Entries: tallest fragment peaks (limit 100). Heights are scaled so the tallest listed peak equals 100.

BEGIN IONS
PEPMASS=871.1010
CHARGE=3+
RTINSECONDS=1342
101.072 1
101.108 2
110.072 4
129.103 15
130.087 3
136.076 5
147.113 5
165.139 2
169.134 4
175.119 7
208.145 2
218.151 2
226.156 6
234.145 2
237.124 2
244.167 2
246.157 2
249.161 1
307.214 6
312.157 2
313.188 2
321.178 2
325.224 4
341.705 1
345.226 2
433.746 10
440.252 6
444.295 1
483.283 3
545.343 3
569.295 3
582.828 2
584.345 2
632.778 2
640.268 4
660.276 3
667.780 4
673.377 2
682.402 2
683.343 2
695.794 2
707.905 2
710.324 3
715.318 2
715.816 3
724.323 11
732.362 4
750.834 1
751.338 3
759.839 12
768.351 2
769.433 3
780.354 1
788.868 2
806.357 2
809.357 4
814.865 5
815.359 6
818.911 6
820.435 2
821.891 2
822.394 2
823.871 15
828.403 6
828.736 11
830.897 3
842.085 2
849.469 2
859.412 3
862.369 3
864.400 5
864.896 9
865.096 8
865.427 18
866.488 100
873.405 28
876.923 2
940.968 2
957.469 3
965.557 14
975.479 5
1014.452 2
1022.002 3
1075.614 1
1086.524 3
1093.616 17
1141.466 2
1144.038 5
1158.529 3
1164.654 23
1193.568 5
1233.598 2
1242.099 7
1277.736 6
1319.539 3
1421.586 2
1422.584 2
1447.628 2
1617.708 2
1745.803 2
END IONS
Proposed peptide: KPVDEYKDC(+119.00)HLAQVPSHTVVAR
ID confidence: 90%
Could also be: none in contention
Modifications: cysteinylation on C9
Mass error: +4.9 ppm
Intensity explained: 80%
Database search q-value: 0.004
Source protein: Serotransferrin (TF, P02787)
Position in protein: 252-273
Protein's organism: Homo sapiens
Measured neutral mass: 2610.281 Da
Explained peaks: 175.119 [y1 +R], 246.157 [y2 +A], 345.226 [y3 +V], 444.295 [y4 +V], 545.343 [y5 +T], 682.402 [y6 +H], 341.705 [y6^2], 769.433 [y7 +S], 866.488 [y8 +P], 433.746 [y8^2], 965.557 [y9 +V], 483.283 [y9^2], 1093.616 [y10 +Q], 1164.654 [y11 +A], 582.828 [y11^2], 1277.736 [y12 +L], 707.905 [y13^2 +H], 818.911 [y14^2 +C(+119.00)], 1022.002 [y17^2 +YKD], 1086.524 [y18^2 +E], 1144.038 [y19^2 +D], 1193.568 [y20^2 +V], 1242.099 [y21^2 +P], 828.403 [y21^3], 226.156 [b2 +KP], 325.224 [b3 +V], 440.252 [b4 +D], 569.295 [b5 +E], 732.362 [b6 +Y], 975.479 [b8 +KD], 667.780 [b10^2 +C(+119.00)H], 1447.628 [b11 +L], 724.323 [b11^2], 759.839 [b12^2 +A], 823.871 [b13^2 +Q], 1745.803 [b14 +V], 873.405 [b14^2], 849.469 [y8-17], 1075.614 [y10-18], 208.145 [b2-18], 307.214 [b3-18], 957.469 [b8-18], 715.816 [b11-17^2], 750.834 [b12-18^2], 814.865 [b13-18^2], 815.359 [b13-17^2], 864.400 [b14-18^2], 864.896 [b14-17^2], 101.108 [a1], 865.096 [prec-18^3], 865.427 [prec-17^3], 312.157 [internal-PVD], 313.188 [internal-LAQ], 101.072 [imm. Q], 110.072 [imm. H], 136.076 [imm. Y], 751.338 [b12-18^2 iso1], 828.736 [y21^3 iso1]

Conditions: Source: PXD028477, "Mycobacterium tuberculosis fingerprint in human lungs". The study's record names Homo sapiens and Mycobacterium tuberculosis H37Rv. Protease used: trypsin. Acquisition was done on Q Exactive HF-X.